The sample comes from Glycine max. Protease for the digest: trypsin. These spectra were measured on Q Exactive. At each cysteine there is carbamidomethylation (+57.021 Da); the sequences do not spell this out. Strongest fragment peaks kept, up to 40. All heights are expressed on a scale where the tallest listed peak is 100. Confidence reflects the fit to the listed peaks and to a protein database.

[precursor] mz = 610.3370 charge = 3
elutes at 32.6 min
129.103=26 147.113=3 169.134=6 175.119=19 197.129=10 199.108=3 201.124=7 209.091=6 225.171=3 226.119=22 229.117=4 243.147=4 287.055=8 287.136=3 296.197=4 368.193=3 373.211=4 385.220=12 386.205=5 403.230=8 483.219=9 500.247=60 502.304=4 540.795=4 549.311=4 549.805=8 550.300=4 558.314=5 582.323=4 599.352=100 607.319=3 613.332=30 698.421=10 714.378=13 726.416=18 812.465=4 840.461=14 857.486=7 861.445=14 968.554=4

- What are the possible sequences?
  RIDDILNKFDPVVER
Probability correct: 0.99

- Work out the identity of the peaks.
  169.13 → int. PV-CO
175.12 → y1
197.13 → int. PV
201.12 → int. ID-CO
229.12 → int. ID
243.15 → int. NK
287.14 → y2-NH3
296.20 → int. PVV
368.19 → b3-NH3
385.22 → b3
386.21 → y3-NH3
403.23 → y3
483.22 → b4-NH3
500.25 → b4
502.30 → y4
549.31 → b9-H2O++
549.81 → b9-NH3++
558.31 → b9++
582.32 → y5-NH3
599.35 → y5
607.32 → b10-NH3++
613.33 → b5
698.42 → a6
714.38 → y6
726.42 → b6
812.47 → a7
840.46 → b7
861.45 → y7
968.55 → b8